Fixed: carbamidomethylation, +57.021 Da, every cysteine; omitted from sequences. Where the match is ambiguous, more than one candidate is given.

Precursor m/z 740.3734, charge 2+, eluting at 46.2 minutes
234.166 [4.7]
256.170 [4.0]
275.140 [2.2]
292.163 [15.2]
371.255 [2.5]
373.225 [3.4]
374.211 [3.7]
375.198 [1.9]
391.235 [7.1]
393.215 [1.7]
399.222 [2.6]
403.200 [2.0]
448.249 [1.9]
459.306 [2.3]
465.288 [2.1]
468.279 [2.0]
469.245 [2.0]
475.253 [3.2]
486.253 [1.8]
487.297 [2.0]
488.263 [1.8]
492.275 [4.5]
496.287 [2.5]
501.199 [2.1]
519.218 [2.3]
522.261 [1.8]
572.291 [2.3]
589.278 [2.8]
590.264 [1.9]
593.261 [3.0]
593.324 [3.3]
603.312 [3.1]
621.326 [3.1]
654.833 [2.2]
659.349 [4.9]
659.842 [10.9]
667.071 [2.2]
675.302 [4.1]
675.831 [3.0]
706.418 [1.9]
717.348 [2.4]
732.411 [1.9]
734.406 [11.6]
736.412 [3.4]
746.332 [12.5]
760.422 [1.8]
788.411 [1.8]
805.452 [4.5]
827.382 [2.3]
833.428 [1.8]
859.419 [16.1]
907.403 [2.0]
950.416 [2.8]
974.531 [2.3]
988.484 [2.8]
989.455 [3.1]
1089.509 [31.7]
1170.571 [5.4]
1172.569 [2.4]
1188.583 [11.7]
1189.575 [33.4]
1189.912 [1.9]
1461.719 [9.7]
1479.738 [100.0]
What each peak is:
275.140: b2-NH3
292.163: b2
373.225: b3-H2O
374.211: b3-NH3
391.235: b3
475.253: b4-NH3
492.275: b4
603.312: b5-H2O
621.326: b5
675.302: y5
706.418: a6
734.406: b6
746.332: y6
788.411: b7-NH3
805.452: b7
859.419: y7
1089.509: y9
1170.571: b10
1188.583: y10
1479.738: precursor
Candidate sequences:
- YKVTELASDYYK | very high, 99%
Modified residues: none
Calculated monoisotopic mass: 1478.7293 Da
Mass error: +2.0 ppm
Intensity explained: 61%
Backbone bonds with an ion: 7 of 11
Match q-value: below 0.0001
Species: Flavobacterium johnsoniae
Observed mass: 1478.732 Da
Order taken from the database: Y1-K2, S8-Y10, Y11-K12

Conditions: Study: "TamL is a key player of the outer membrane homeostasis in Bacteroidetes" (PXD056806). The sample was sourced from Flavobacterium johnsoniae. Digestion enzyme: trypsin. Instrument used: timsTOF Pro.